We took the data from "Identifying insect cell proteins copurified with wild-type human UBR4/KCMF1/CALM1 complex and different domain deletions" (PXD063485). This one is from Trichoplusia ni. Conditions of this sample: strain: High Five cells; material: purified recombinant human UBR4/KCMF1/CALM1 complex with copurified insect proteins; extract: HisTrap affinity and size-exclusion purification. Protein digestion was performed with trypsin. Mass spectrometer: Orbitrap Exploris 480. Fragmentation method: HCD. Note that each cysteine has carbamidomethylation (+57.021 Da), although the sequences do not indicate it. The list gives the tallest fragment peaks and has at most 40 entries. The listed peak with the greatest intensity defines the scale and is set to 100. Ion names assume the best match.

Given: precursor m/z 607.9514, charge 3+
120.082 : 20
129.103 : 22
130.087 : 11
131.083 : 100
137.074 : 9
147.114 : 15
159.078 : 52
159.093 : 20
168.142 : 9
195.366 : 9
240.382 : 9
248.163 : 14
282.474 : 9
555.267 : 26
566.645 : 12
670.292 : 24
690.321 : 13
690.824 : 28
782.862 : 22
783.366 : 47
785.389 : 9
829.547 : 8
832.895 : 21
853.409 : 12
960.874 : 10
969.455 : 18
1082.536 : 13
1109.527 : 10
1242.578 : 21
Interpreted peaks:
ion	m/z
y_1	147.114
y_2	248.163
y_4	555.267
y_5	670.292
y_7	969.455
y_8	1082.536
y_9	1242.578
y_10^2	690.321
y_12^2	782.862
b_2	159.078
b_8	853.409
y_1-18	129.103
y_1-17	130.087
a_2	131.083
imm. F	120.082
imm. W	159.093
Likeliest peptide: SAVGQHCLWLDCFTK
Probability: 99%
Modified residues: only the fixed ones
Elemental formula: C80H120N22O23S2
Theoretical neutral mass: 1820.8338 Da
Precursor mass error: -0.8 ppm
Matched intensity: 68%
Cleavages seen: 10 of 14
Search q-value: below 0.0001
Protein: Trafficking protein particle complex subunit 8 (LOC113496471, A0A7E5VT83)
Protein positions: 1166-1180
Taxon: Trichoplusia ni